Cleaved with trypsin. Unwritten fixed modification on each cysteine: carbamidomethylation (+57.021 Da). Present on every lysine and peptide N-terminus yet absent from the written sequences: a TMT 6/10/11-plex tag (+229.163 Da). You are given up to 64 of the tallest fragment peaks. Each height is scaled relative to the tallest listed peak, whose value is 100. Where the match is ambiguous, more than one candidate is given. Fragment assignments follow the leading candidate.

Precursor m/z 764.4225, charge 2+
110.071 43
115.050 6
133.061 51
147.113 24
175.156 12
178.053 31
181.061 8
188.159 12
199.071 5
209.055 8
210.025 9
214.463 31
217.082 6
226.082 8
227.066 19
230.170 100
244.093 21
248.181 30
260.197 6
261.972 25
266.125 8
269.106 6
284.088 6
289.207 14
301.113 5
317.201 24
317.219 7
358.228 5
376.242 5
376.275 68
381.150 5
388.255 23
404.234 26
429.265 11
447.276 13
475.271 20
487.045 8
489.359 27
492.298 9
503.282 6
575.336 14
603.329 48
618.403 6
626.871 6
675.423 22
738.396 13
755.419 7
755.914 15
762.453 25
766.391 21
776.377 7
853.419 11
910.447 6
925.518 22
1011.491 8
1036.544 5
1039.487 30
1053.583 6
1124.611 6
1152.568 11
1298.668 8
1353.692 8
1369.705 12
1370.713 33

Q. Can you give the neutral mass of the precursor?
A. The neutral mass is 1526.830 Da, from (m/z − 1.00728) × 2.

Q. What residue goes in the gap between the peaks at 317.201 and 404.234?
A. The difference is 87.033, which corresponds to serine (S), residue mass 87.032.

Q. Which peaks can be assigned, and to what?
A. 376.275 is y1, 489.359 is y2, 618.403 is y3, 675.423 is y4, 762.453 is y5, 925.518 is y6, 1053.583 is y7, 1124.611 is y8, 317.201 is b1, 404.234 is b2, 475.271 is b3, 603.329 is b4, 766.391 is b5, 853.419 is b6, 910.447 is b7, 1039.487 is b8, 1152.568 is b9, 1036.544 is y7-NH3, 289.207 is a1, 376.242 is a2, 447.276 is a3, 575.336 is a4, 738.396 is a5, 1011.491 is a8, 755.419 is precursor-H2O^2+, 755.914 is precursor-NH3^2+, 230.170 is cleaved tag

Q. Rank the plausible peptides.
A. SSAQYSGEIK - 99%